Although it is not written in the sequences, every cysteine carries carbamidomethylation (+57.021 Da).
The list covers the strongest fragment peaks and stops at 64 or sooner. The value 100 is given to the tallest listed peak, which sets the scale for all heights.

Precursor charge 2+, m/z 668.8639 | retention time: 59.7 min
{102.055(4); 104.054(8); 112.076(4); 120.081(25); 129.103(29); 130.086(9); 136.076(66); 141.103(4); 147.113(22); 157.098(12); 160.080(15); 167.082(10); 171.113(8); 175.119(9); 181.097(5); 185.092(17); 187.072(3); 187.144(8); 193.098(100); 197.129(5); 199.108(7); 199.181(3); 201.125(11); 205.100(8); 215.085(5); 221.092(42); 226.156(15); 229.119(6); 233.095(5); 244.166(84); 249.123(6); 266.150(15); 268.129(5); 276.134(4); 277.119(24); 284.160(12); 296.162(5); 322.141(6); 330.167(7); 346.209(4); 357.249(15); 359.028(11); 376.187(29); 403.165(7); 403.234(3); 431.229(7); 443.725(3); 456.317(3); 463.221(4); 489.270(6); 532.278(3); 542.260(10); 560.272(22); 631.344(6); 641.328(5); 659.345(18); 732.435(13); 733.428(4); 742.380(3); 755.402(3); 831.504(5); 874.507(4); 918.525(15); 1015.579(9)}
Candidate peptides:
- GYTPSVFEVLPK (firm)
Calculated monoisotopic mass: 1335.7075 Da
Share of listed intensity explained: 81%
Cleavages seen: 9 of 11
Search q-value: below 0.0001
Protein: Flagellum-specific ATP synthase (HMPREF9195_02251, A0AA87TFL1)
Position in protein: 280-291
Observed mass: 1335.713 Da
Annotation:
147.113,y1
244.166,y2
357.249,y3
456.317,y4
732.435,y6
831.504,y7
918.525,y8
1015.579,y9
221.092,b2
322.141,b3
129.103,y1-H2O
130.086,y1-NH3
226.156,y2-H2O
631.344,y11-H2O 2+
193.098,a2
157.098,int PS-CO
167.082,int PS-H2O
171.113,int TP-CO
181.097,int TP-H2O
185.092,int PS
199.108,int TP
201.125,int EV-CO
229.119,int EV
249.123,int FE-CO
266.150,int PSV-H2O
277.119,int FE
284.160,int PSV
376.187,int VFE
431.229,int PSVF
463.221,int SVFE
489.270,int FEVL
560.272,int PSVFE
659.345,int PSVFEV
102.055,imm E
120.081,imm F
136.076,imm Y

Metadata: Recorded for this sample: material: cell pellet. Protease: trypsin. Acquisition was done on Q Exactive.